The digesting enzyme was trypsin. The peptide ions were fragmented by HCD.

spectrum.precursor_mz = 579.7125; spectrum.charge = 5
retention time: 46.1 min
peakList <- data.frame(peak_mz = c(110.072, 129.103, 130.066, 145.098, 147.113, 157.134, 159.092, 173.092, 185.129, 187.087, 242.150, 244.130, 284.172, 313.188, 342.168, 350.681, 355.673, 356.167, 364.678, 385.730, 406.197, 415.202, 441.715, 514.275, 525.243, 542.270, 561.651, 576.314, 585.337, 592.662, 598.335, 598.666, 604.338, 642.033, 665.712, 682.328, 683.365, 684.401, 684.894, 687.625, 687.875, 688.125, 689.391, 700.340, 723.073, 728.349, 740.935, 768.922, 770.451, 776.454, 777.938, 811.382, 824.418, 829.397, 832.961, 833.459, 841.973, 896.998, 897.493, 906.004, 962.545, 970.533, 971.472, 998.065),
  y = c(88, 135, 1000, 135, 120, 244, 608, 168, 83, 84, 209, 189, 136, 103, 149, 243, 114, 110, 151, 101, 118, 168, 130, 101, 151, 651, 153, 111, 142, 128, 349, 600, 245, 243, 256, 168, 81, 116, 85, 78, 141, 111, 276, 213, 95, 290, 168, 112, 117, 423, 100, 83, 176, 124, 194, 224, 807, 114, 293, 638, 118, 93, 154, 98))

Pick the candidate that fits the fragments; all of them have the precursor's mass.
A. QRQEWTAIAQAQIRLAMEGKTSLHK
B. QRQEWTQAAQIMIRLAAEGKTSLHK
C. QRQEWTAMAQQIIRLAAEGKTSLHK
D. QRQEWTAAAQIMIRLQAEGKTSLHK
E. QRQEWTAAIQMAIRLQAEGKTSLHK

E - QRQEWTAAIQMAIRLQAEGKTSLHK.

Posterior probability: 99%
Marked peaks: 147.11 (y1); 284.17 (y2); 585.34 (y5); 770.45 (y7); 385.73 (y7²⁺); 970.53 (y9); 740.94 (y13²⁺); 776.45 (y14²⁺); 841.97 (y15²⁺); 561.65 (y15³⁺); 906.00 (y16²⁺); 604.34 (y16³⁺); 962.55 (y17²⁺); 642.03 (y17³⁺); 998.07 (y18²⁺); 665.71 (y18³⁺); 689.39 (y19³⁺); 723.07 (y20³⁺); 542.27 (b4); 728.35 (b5); 364.68 (b5²⁺); 829.40 (b6); 415.20 (b6²⁺); 971.47 (b8); 129.10 (y1-H2O); 832.96 (y15-H2O²⁺); 833.46 (y15-NH3²⁺); 897.00 (y16-H2O²⁺); 897.49 (y16-NH3²⁺); 525.24 (b4-NH3); 355.67 (b5-H2O²⁺); 356.17 (b5-NH3²⁺); 811.38 (b6-H2O); 406.20 (b6-H2O²⁺); 441.72 (b7-H2O²⁺); 514.28 (a4); 576.31 (parent-NH3⁵⁺); 145.10 (int TA-CO); 157.13 (int AI-CO); 173.09 (int TA); 185.13 (int AI); 242.15 (int IQ); 244.13 (int TAA); 313.19 (int AIQ); 110.07 (Imm-H); 159.09 (Imm-W)